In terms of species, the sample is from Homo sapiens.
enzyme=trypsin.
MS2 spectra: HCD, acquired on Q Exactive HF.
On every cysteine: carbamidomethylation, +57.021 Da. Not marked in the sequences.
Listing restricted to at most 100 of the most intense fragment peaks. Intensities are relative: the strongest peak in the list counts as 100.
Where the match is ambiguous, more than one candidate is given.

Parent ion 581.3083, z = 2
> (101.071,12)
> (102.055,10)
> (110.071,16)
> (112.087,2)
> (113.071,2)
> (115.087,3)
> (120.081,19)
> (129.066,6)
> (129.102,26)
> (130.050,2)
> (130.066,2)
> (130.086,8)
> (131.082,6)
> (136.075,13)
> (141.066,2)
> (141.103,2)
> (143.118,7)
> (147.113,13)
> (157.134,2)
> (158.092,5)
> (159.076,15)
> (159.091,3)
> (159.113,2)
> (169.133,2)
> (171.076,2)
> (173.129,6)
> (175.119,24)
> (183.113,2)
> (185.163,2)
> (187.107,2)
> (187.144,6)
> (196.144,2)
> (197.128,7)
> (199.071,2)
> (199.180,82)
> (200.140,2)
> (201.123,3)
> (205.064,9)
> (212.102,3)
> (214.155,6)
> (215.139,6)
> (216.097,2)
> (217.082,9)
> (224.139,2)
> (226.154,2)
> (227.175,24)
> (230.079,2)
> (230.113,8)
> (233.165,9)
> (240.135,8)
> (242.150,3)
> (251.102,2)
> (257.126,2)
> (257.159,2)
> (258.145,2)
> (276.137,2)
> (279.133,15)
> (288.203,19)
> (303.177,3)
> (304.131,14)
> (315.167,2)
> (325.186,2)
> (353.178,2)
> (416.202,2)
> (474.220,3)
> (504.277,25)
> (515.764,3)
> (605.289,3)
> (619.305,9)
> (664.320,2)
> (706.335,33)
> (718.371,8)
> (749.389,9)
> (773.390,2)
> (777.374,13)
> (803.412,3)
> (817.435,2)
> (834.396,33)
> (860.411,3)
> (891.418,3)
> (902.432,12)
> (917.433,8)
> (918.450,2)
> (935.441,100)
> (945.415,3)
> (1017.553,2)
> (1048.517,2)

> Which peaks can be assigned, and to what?
175.119	y1
288.203	y2
504.277	y4
619.305	y5
706.335	y6
777.374	y7
834.396	y8
935.441	y9
1048.517	y10
227.175	b2
158.092	y1-NH3
917.433	y9-H2O
515.764	y10-H2O++
199.180	a2
101.071	int. GA-CO
129.066	int. GA
131.082	int. TG-CO
141.066	int. TG-H2O
159.076	int. TG
187.144	int. IT-CO
197.128	int. IT-H2O
199.071	int. SE-H2O
212.102	int. TGA-H2O
215.139	int. IT
216.097	int. GAS
217.082	int. SE
230.113	int. TGA
102.055	imm. E
112.087	imm. R-NH3

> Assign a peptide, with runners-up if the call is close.
- LITGASDSELR, probability 99%

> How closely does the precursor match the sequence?
Theoretical m/z 581.3091; mass error -1.4 ppm.

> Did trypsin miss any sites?
Count: 0.